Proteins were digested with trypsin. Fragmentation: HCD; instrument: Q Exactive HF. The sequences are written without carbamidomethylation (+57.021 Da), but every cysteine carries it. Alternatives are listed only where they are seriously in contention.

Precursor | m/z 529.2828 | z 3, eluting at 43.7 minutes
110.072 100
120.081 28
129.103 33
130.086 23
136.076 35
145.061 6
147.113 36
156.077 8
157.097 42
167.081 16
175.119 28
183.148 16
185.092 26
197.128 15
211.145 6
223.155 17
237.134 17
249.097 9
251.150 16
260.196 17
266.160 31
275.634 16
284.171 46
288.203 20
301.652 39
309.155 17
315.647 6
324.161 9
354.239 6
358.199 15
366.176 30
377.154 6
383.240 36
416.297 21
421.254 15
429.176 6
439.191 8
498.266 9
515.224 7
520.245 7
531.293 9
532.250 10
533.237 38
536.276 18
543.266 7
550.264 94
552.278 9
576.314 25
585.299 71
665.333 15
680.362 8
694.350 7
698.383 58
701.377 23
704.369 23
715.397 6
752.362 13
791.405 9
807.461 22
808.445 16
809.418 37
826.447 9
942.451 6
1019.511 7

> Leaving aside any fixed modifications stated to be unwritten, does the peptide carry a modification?
No, there is none to report.

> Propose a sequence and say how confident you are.
PSPPNGPLQISDVHK 0.99

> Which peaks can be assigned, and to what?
{"147.113": "y(1)", "284.171": "y(2)", "383.240": "y(3)", "498.266": "y(4)", "585.299": "y(5)", "698.383": "y(6)", "826.447": "y(7)", "701.377": "y(13)^2", "185.092": "b(2)", "550.264": "b(6)", "129.103": "y(1)-H2O", "130.086": "y(1)-NH3", "266.160": "y(2)-H2O", "809.418": "y(7)-NH3", "167.081": "b(2)-H2O", "532.250": "b(6)-H2O", "533.237": "b(6)-NH3", "157.097": "a(2)", "183.148": "int(PL-CO)", "211.145": "int(PL)", "237.134": "int(VH)", "309.155": "int(PPN)", "366.176": "int(PPNG)", "439.191": "int(SDVH)", "576.314": "int(PPNGPL)", "110.072": "H immonium"}

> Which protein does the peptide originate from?
Bent, isoform F (bt, D1YSG0), residues 4779 to 4793.